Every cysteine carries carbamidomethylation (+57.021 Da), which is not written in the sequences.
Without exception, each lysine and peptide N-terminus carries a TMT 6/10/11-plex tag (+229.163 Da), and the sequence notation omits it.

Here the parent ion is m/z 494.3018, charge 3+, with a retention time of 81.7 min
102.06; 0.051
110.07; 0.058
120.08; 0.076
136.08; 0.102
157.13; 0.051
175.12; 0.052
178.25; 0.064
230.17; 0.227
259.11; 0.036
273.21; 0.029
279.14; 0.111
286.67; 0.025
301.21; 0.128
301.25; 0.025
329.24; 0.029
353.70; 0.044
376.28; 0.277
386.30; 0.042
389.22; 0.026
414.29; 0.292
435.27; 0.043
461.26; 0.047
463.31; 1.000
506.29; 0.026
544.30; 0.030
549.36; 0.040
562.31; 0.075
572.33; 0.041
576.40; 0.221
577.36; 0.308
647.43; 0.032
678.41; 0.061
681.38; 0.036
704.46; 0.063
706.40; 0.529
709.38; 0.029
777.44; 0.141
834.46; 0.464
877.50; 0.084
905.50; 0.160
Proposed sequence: ALYEAGAISK - 0.99
Matched intensity: 82%
Cleavages seen: 9 of 9
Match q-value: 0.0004
From protein: Efflux transporter, RND family, MFP subunit (Dhaf_4521, B8FWM4)
Residues: 138-147
Observed mass: 1479.884 Da
Assigned peaks:
376.28  y1
463.31  y2
576.40  y3
647.43  y4
704.46  y5
301.21  b1
414.29  b2
577.36  b3
706.40  b4
777.44  b5
834.46  b6
905.50  b7
273.21  a1
386.30  a2
549.36  a3
678.41  a4
877.50  a7
102.06  Imm-E
136.08  Imm-Y
230.17  cleaved tag

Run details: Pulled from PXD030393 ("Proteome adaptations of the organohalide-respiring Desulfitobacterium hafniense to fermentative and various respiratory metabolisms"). The sample is from Desulfitobacterium hafniense DCB-2. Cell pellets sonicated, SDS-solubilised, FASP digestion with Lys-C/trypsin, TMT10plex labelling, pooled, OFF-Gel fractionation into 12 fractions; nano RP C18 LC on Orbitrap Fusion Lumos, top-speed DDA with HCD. Sample details: strain: DCB-2; material: cells; extract: OFF-Gel peptide fraction; fraction: 04. Proteins were subjected to digestion with trypsin. Instrument: Orbitrap Fusion Lumos (fragmentation by HCD).